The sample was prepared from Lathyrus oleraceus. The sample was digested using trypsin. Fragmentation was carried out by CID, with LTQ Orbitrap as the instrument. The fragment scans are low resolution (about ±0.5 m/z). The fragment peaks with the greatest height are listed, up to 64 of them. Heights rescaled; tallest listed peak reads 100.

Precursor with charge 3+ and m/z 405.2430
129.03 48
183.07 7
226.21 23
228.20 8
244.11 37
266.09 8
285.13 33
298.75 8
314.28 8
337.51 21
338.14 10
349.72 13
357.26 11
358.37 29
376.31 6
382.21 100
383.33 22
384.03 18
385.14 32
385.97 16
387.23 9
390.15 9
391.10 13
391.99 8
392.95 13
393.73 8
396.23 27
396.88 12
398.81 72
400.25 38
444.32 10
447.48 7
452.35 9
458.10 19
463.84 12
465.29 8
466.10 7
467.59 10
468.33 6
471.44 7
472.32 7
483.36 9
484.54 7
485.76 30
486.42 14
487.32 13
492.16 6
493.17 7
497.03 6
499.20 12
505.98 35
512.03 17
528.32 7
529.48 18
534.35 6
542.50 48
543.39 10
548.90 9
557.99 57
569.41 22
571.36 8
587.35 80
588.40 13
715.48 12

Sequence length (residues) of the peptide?
Peptide length = 11 residues.

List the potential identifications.
* VGKDVKETLPK (prob. 99%)

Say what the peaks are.
244.11 y2
357.26 y3
458.10 y4
587.35 y5
715.48 y6
358.37 y6²⁺
465.29 y8²⁺
529.48 y9²⁺
557.99 y10²⁺
285.13 b3
400.25 b4
499.20 b5
314.28 b6²⁺
485.76 b9²⁺
534.35 b10²⁺
382.21 b4-H2O
129.03 a2 or y1-H2O
383.33 b4-H2O+i
588.40 y5+i

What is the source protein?
Clathrin light chain (KIW84_015471, A0A9D5H0Z2, Pisum sativum), residues 266 to 276.

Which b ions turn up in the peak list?
b3, b4, b5, b6, b9 and b10.